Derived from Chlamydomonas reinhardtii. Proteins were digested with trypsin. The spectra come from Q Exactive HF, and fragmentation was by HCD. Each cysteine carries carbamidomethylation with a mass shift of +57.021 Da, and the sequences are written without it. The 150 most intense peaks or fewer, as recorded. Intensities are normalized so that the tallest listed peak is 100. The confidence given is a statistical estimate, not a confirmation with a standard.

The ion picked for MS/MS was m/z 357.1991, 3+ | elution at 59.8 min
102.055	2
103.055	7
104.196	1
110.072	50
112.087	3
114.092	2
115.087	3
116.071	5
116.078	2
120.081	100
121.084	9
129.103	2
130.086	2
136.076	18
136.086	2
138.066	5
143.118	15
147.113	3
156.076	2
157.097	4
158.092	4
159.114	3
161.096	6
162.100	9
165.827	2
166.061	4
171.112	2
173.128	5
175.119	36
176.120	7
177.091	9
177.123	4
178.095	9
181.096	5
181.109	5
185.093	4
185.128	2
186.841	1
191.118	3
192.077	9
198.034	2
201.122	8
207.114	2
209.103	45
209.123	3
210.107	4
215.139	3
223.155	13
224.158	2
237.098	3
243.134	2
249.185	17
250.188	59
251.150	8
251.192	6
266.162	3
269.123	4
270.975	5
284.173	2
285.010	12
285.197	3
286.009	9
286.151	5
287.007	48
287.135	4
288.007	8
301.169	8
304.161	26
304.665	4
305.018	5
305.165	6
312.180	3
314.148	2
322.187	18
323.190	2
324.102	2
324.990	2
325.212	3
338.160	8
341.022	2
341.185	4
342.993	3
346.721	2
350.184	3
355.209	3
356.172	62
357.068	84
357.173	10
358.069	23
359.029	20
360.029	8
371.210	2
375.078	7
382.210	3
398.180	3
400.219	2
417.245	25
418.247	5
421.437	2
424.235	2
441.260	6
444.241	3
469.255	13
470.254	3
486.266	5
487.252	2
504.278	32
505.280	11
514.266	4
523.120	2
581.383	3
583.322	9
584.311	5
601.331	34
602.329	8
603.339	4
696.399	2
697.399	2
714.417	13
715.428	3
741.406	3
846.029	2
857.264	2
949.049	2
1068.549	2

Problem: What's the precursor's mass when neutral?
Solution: The calculation (m/z − 1.00728) × 3 returns 1068.575 Da.

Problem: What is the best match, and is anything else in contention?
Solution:
1. FAHLPSLER - high, 99%

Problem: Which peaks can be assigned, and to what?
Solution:
175.12: y1 +R
304.16: y2 +E
417.25: y3 +L
504.28: y4 +S
601.33: y5 +P
301.17: y5^2
714.42: y6 +L
469.26: b4
158.09: y1-NH3
286.15: y2-H2O
287.14: y2-NH3
400.22: y3-NH3
486.27: y4-H2O
487.25: y4-NH3
583.32: y5-H2O
696.40: y6-H2O
338.16: b3-H2O
191.12: a2
441.26: a4
157.10: int(PS-CO)
173.13: int(SL-CO)
181.11: int(AH-CO)
185.09: int(PS)
201.12: int(SL)
209.10: int(AH)
215.14: int(LE-CO)
223.16: int(HL-CO)
243.13: int(LE)
251.15: int(HL)
322.19: int(AHL)
102.06: imm E
110.07: imm H
112.09: imm R-NH3
120.08: imm F
121.08: imm F 13C
210.11: int(AH) 13C
224.16: int(HL-CO) 13C
305.17: y2 13C
323.19: int(AHL) 13C
418.25: y3 13C
470.25: b4 13C
505.28: y4 13C
602.33: y5 13C
697.40: y6-H2O 13C